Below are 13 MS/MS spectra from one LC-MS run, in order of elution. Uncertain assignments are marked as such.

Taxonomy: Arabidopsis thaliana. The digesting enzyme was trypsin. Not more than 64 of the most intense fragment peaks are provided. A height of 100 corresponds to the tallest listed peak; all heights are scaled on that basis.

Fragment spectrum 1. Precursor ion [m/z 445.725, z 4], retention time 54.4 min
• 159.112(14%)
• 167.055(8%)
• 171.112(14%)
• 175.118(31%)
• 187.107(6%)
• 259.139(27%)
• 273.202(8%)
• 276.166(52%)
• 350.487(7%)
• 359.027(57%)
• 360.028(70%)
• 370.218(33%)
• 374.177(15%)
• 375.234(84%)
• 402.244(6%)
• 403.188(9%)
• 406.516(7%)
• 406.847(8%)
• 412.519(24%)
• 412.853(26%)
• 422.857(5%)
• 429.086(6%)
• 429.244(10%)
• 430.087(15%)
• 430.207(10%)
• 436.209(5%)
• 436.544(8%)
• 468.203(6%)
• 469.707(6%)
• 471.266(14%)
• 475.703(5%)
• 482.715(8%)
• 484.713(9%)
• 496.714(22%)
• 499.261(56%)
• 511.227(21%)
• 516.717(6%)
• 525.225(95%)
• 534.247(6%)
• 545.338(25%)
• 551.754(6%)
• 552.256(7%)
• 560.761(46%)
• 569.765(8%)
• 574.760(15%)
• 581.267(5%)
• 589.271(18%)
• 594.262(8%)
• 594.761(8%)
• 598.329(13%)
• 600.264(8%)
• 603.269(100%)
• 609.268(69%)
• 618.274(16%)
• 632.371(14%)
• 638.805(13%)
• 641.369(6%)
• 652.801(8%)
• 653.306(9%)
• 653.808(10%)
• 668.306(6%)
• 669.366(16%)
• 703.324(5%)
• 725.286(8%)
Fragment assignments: nothing assigned
Rank 1: no peptide assigned
Neutral mass: 1778.871 Da

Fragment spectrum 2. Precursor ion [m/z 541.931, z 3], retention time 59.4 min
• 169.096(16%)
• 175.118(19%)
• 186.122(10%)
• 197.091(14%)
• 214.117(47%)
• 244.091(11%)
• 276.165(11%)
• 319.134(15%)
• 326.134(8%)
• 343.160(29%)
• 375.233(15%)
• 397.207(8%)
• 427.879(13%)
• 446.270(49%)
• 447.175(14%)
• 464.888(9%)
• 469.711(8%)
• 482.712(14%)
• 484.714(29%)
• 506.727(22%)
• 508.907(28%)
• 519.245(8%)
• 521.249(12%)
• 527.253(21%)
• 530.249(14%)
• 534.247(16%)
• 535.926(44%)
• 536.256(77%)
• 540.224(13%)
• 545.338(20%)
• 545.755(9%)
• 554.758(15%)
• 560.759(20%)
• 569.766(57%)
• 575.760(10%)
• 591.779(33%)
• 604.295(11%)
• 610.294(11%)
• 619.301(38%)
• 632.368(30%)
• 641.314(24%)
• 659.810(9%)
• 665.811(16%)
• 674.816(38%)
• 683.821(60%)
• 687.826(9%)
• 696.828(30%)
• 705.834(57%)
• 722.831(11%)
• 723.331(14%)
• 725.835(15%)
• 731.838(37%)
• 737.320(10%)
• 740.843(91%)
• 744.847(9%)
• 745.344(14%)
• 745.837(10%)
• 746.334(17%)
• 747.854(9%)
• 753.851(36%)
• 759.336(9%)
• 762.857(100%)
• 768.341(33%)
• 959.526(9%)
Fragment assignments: nothing assigned
Rank 1: no reliable match
Neutral mass: 1622.771 Da

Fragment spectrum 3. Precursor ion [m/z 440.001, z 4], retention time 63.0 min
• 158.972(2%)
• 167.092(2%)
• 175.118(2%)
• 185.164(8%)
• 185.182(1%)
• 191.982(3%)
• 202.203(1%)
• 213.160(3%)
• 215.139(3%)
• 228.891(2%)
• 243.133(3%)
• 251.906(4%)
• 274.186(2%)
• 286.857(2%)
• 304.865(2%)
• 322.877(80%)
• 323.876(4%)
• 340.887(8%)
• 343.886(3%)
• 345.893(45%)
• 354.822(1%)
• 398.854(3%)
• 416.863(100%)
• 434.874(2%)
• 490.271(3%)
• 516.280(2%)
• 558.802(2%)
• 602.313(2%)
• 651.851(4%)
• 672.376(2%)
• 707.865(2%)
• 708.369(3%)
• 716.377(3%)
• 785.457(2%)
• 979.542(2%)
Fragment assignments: 175.118 y1, 274.186 y2, 672.376 y6, 785.457 y7, 979.542 y8, 490.271 y8++, 558.802 y9++, 602.313 y10++, 651.851 y11++, 716.377 y12++, 213.160 b2, 707.865 y12-NH3++, 185.164 a2, 708.369 y12-NH3++ M+1
Rank 1: LVLEVSHH(cam)LGQNVVR
Posterior probability: 0.40
Neutral mass: 1755.975 Da

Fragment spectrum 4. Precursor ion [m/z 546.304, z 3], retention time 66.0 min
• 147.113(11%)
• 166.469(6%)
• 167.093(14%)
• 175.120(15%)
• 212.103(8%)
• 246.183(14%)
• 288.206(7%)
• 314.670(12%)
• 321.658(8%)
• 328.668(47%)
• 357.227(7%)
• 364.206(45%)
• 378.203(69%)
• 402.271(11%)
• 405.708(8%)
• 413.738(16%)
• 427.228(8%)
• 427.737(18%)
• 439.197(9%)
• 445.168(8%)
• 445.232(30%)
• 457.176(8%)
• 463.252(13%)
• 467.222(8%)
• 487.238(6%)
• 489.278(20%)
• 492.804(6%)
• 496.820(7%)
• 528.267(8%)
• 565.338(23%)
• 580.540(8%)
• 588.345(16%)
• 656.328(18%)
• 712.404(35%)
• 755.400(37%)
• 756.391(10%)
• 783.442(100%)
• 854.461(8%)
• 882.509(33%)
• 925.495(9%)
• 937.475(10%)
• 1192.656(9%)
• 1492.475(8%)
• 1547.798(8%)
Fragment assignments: 147.113 y1, 246.183 y2, 402.271 y4, 565.338 y5, 712.404 y6, 783.442 y7, 882.509 y8, 1192.656 y11, 445.232 b3, 656.328 b5, 328.668 b5++, 755.400 b6, 378.203 b6++, 854.461 b7, 427.737 b7++, 925.495 b8, 463.252 b8++, 427.228 b3-H2O, 528.267 b9-NH3++, 212.103 int. PN, 439.197 int. AFYG
Rank 1: LH(cam)HPNVVAFYGVVK
Posterior probability: 0.25
Other contenders: LHH(cam)PNVVAFYGVVK (0.25); (cam)-LHHPNVVAFYGVVK (0.20)
Positional isomers that this scan does not fully resolve.
Neutral mass: 1635.890 Da

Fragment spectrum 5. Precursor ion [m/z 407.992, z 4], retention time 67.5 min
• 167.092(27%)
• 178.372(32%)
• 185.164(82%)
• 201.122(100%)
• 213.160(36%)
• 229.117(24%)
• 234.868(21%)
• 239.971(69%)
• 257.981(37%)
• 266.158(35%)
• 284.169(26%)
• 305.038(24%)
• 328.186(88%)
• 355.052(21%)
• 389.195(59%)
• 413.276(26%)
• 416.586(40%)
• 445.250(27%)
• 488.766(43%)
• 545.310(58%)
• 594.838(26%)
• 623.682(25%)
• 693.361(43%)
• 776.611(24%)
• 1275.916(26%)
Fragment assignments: 284.169 y2, 445.250 y7++, 488.766 y8++, 545.310 y9++, 594.838 y10++, 213.160 b2, 328.186 b3, 266.158 y2-H2O, 185.164 a2, 413.276 int. IVLS
Rank 1: IVDIVLSH(cam)QGIIHK
Posterior probability: 0.70
Neutral mass: 1627.939 Da

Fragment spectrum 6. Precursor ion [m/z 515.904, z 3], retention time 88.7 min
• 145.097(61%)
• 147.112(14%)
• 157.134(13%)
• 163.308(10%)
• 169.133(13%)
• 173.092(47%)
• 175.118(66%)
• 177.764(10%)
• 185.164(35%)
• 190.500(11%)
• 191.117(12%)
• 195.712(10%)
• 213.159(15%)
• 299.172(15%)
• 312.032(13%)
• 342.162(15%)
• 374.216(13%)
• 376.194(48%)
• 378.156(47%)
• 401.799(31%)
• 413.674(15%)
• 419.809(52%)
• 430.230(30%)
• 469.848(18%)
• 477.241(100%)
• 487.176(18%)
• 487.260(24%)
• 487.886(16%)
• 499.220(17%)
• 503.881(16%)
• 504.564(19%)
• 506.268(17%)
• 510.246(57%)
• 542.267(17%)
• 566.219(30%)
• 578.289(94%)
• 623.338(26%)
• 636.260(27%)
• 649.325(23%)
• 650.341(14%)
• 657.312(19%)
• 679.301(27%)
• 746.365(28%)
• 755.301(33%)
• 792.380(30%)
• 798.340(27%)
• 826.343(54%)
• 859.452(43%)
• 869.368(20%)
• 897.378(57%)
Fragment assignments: 175.118 y1, 376.194 y3, 477.241 y4, 578.289 y5, 649.325 y6, 213.159 b2, 755.301 b6, 826.343 b7, 897.378 b8, 185.164 a2, 798.340 a7, 869.368 a8
Rank 1: VLFNLDAAATTSNR plus an iron(III) ion in place of three protons (+52.911 Da), site not determined
Posterior probability: 0.90
Neutral mass: 1544.690 Da

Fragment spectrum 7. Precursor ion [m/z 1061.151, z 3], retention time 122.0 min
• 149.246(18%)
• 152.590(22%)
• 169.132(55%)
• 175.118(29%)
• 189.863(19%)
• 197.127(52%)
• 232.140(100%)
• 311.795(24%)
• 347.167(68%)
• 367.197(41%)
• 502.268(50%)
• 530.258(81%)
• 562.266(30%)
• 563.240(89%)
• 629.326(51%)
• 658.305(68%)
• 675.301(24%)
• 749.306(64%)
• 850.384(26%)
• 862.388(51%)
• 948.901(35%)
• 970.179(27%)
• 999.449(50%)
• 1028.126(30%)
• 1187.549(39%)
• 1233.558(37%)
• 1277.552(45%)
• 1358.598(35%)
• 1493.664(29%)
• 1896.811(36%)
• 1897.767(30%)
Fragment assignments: 175.118 y1, 232.140 y2, 347.167 y3, 563.240 y5, 749.306 y7, 862.388 y8, 999.449 y9, 1233.558 y11, 1358.598 y24++, 1028.126 y28+++, 197.127 b2, 629.326 b6, 169.132 a2, 367.197 int. PPTA, 530.258 int. PPTAY
Rank 1: VPPTAYPLTGSSDPC(cam)YIEAYHLADTN(deam)DGR
Posterior probability: 0.90
Formula: C139H205N35O49S; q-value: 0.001; Neutral mass: 3180.431 Da

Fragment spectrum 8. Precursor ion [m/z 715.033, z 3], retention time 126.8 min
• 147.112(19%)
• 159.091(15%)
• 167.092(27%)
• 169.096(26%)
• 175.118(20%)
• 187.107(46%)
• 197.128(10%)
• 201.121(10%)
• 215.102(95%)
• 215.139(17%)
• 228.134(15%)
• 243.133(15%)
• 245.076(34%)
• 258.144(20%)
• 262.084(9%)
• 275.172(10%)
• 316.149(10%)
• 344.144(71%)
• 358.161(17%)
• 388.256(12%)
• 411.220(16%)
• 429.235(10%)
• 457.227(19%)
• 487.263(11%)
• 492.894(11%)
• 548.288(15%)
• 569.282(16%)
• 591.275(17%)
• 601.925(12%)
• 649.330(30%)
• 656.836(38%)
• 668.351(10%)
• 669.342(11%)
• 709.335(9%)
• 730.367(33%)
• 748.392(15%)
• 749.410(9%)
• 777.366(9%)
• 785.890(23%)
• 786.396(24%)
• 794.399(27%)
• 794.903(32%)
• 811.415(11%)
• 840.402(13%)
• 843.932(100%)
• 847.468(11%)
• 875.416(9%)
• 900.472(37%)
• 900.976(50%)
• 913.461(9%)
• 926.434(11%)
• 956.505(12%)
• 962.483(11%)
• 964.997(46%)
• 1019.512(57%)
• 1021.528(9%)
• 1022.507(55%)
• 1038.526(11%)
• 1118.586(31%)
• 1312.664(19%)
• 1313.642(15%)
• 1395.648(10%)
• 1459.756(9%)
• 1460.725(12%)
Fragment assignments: 147.112 y1, 275.172 y2, 388.256 y3, 548.288 y4, 649.330 y5, 748.392 y6, 847.468 y7, 962.483 y8, 1019.512 y9, 1118.586 y10, 1312.664 y11, 656.836 y11++, 730.367 y12++, 794.399 y13++, 843.932 y14++, 900.472 y15++, 964.997 y16++, 1022.507 y17++, 215.102 b2, 344.144 b3, 457.227 b4, 258.144 y2-NH3, 785.890 y13-NH3++, 187.107 a2, 316.149 a3, 429.235 a4, 201.121 int. VT, 215.139 int. EI-CO, 228.134 int. VQ, 243.133 int. EI, 245.076 int. DE, 262.084 int. TC(cam), 358.161 int. DEI, 569.282 int. VQFH(cam), 786.396 y13-NH3++ M+1, 794.903 y13++ M+1, 900.976 y15++ M+1
Rank 1: VDEIVQFH(cam)VGDVVTC(cam)LQK
Posterior probability: 0.90
Formula: C94H151N25O30S; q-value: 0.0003; Neutral mass: 2142.077 Da

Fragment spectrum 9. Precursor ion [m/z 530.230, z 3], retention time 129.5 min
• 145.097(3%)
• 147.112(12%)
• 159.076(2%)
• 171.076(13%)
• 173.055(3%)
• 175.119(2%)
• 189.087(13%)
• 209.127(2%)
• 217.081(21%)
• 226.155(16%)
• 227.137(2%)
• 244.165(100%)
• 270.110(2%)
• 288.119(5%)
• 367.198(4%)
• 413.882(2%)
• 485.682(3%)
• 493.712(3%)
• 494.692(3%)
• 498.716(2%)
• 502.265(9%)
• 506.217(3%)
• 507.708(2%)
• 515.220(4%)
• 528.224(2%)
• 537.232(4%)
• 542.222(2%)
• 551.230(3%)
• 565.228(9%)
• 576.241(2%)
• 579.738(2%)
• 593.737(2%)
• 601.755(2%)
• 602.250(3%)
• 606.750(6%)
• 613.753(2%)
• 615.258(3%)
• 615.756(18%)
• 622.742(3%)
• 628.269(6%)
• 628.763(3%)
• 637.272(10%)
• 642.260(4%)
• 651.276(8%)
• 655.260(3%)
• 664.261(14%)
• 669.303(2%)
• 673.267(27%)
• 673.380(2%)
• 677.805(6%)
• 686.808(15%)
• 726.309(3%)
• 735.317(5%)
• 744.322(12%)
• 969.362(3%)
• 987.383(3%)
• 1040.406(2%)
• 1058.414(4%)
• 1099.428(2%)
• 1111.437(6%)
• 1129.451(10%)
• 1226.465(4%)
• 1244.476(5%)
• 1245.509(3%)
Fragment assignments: nothing assigned
Rank 1: not identified
Neutral mass: 1587.668 Da

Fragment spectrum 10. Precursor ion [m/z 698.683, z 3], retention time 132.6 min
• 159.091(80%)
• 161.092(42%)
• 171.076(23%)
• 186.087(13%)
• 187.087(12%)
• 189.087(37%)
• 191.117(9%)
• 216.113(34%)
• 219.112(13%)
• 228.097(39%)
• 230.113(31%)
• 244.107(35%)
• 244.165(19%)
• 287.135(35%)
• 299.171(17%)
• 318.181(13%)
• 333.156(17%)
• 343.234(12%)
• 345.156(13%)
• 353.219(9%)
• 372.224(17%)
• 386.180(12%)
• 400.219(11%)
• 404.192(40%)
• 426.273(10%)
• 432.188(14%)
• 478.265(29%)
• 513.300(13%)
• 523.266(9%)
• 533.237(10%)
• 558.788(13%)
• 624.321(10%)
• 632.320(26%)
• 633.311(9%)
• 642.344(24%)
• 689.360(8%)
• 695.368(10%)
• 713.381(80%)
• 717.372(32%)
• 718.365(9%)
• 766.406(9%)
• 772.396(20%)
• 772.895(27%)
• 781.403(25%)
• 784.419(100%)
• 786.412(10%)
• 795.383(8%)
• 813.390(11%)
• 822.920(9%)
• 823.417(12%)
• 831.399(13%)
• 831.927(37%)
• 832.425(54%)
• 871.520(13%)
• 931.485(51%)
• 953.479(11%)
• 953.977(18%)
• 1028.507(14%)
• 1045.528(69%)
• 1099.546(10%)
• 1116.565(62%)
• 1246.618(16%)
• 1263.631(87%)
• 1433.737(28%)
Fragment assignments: 244.165 y2, 343.234 y3, 832.425 y8, 931.485 y9, 1045.528 y10, 523.266 y10++, 1116.565 y11, 558.788 y11++, 1263.631 y12, 632.320 y12++, 1433.737 y14, 717.372 y14++, 781.403 y15++, 831.927 y16++, 953.479 y18++, 189.087 b2, 432.188 b4, 533.237 b5, 831.399 b8, 1028.507 y10-NH3, 1099.546 y11-NH3, 1246.618 y12-NH3, 772.396 y15-H2O++, 772.895 y15-NH3++, 822.920 y16-H2O++, 823.417 y16-NH3++, 171.076 b2-H2O, 228.097 b3-H2O, 813.390 b8-H2O, 161.092 a2, 404.192 a4, 186.087 int. QG, 191.117 int. FA-CO, 216.113 int. GW-CO, 219.112 int. FA, 230.113 int. TQ, 244.107 int. GW, 287.135 int. TQG, 299.171 int. QGI, 318.181 int. GIF, 333.156 int. FAN, 345.156 int. TGW, 400.219 int. TQGI, 159.091 imm W, 953.977 y18++ M+1
Rank 1: STGWTQGIFANVAAESMVPK
Posterior probability: 0.75
Neutral mass: 2093.027 Da

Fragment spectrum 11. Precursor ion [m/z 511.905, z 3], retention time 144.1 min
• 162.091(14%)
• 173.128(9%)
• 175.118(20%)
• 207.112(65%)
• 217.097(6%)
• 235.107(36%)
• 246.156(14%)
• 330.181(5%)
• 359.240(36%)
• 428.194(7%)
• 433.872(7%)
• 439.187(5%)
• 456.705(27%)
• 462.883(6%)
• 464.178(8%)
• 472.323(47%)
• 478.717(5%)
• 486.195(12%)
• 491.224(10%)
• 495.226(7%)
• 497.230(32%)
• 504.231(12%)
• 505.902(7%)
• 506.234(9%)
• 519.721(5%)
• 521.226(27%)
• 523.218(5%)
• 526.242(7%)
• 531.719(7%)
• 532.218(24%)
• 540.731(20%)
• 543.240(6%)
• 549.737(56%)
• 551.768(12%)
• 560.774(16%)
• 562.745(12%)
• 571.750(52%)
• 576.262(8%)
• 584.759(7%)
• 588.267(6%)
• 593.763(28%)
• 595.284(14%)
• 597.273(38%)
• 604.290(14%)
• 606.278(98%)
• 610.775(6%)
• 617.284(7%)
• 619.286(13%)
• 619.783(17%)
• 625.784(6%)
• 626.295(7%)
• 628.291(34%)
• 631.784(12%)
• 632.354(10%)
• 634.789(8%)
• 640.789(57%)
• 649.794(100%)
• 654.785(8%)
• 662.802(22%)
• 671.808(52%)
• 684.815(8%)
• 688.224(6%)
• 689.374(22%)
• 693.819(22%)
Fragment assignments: nothing assigned
Rank 1: no reliable match
Neutral mass: 1532.693 Da

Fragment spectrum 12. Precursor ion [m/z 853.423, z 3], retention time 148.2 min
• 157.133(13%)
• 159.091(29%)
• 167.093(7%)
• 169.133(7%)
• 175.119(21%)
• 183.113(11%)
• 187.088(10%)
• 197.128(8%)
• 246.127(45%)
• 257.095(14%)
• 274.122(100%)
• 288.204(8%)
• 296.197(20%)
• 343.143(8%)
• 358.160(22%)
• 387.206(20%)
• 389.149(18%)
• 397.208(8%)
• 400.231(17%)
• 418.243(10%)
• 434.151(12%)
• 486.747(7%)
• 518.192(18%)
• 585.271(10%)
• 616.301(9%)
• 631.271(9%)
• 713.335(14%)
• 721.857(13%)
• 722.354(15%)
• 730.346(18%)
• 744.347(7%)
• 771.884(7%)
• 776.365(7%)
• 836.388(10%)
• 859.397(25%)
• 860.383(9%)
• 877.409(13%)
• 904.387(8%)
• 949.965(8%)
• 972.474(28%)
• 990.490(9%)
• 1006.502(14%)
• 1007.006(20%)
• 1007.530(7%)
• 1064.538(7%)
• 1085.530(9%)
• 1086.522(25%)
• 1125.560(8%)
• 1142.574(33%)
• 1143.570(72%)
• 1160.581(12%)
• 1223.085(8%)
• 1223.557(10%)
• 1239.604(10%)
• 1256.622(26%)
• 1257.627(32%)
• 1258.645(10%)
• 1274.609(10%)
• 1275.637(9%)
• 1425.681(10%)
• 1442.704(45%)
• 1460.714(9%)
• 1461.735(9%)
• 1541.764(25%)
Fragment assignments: nothing assigned
Rank 1: not identified
Neutral mass: 2557.247 Da

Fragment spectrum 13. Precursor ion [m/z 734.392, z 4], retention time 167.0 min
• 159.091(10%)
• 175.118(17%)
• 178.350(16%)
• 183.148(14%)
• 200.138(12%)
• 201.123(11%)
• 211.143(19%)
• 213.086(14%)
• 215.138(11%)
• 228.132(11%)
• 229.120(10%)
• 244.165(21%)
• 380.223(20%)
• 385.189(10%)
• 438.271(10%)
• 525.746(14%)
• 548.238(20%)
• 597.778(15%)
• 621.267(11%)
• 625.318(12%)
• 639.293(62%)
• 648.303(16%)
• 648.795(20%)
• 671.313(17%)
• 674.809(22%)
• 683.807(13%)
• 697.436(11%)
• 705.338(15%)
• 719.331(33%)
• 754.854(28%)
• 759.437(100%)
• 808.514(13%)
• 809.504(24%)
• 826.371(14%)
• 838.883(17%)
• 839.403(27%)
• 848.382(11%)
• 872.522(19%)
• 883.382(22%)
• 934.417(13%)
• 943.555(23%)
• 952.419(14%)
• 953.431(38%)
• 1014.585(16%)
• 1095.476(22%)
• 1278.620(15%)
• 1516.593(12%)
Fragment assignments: 244.165 y2, 759.437 y7, 380.223 y7++, 872.522 y8, 943.555 y9, 1014.585 y10, 671.313 b5, 883.382 b7, 1095.476 b9, 548.238 b9++, 597.778 b10++, 648.303 b11++, 683.807 b12++, 719.331 b13++, 754.854 b14++, 639.293 b11-H2O++, 674.809 b12-H2O++, 838.883 b16-H2O++, 183.148 int. LP-CO, 201.123 int. VT, 211.143 int. LP, 213.086 int. PD, 229.120 int. DL
Rank 1: TDLH(cam)FPDPDVTAAAVSILAALPAFSLPK
Posterior probability: 0.30
Neutral mass: 2933.539 Da